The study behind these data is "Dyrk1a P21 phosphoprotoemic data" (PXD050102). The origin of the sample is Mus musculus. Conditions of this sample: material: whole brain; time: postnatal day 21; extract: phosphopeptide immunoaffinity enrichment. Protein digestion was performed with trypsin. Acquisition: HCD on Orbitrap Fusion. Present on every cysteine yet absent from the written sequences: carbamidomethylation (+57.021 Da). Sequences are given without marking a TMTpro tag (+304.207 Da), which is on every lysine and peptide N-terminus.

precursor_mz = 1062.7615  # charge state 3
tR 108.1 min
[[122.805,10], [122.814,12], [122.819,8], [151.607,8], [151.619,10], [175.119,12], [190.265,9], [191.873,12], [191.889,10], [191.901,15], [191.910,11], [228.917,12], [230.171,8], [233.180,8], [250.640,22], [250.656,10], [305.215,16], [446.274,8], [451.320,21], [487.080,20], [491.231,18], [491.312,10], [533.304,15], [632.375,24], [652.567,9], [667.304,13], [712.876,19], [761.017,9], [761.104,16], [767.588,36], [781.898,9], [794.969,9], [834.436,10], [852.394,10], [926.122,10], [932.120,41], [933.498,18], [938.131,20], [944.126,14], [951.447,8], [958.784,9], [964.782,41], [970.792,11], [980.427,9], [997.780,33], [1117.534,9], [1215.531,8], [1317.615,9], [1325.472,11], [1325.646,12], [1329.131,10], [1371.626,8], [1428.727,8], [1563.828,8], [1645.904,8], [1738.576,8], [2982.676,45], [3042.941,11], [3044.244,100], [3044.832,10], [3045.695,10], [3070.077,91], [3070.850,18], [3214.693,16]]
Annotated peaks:
ion	m/z
y1	175.119
y4	446.274
y5	533.304
y6	632.375
y8	834.436
y9	933.498
y11	1215.531
b3	667.304
b5	852.394
y11-H3PO4	1117.534
b8-H3PO4++	712.876
tag ion	305.215
Peptide: SCDNAS[+79.9663]AKS[+79.9663]S[+79.9663]DS[+79.9663]DVSDVSAISR
Reliability: high
Formula: C102[13C]14H198N30[15N]4O59P4S
Error: +2.1 ppm
Matched intensity: 15%
Cleavages seen: 9 of 21
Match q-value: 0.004
Observed mass: 3185.263 Da
Order not shown by the fragments: S1-D3, N4-A5, S6-D11, S12-D13, S15-D16, A19-S21